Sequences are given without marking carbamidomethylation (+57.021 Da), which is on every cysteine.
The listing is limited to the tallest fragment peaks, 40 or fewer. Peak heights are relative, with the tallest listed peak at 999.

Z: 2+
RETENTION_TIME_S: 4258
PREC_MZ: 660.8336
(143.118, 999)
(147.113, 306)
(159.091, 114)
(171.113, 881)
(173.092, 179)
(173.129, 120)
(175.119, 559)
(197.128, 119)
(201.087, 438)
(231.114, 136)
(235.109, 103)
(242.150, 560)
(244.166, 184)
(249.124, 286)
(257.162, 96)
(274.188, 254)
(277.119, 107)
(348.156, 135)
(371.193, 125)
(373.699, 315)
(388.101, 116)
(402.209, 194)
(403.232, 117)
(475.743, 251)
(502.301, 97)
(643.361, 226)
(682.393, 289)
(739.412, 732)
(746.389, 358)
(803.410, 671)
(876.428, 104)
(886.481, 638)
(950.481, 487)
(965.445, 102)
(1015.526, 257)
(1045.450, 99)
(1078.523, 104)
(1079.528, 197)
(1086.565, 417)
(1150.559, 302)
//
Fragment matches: 175.119 [y_1]; 274.188 [y_2]; 403.232 [y_3]; 502.301 [y_4]; 746.389 [y_6]; 373.699 [y_6^2]; 803.410 [y_7]; 402.209 [y_7^2]; 950.481 [y_8]; 475.743 [y_8^2]; 1079.528 [y_9]; 1150.559 [y_10]; 171.113 [b_2]; 242.150 [b_3]; 371.193 [b_4]; 257.162 [y_2-NH3]; 682.393 [y_6-CH4SO]; 739.412 [y_7-CH4SO]; 886.481 [y_8-CH4SO]; 1015.526 [y_9-CH4SO]; 1086.565 [y_10-CH4SO]; 143.118 [a_2]; 173.092 [internal AE-CO]; 201.087 [internal AE]; 249.124 [internal EF-CO]; 277.119 [internal EF]; 348.156 [internal AEF]
Candidate: AVAEFGPM[+15.9949]VEVR, near certain
Calculated mass: 1319.6544 Da; Precursor error: -1.3 ppm; Share of listed intensity explained: 84%; Backbone bonds with an ion: 9 of 11; Organism: Bombyx mori; Neutral mass: 1319.653 Da; Order taken from the database: A1-V2, P7-M8

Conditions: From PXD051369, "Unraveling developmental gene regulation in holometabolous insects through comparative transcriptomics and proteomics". Sample from Bombyx mori. The sample: material: whole animal; time: pupa, day 3 post-pupation; stage: pupa. Enzyme used for proteolysis: trypsin. Fragmentation by HCD; spectra measured on Orbitrap Exploris 480.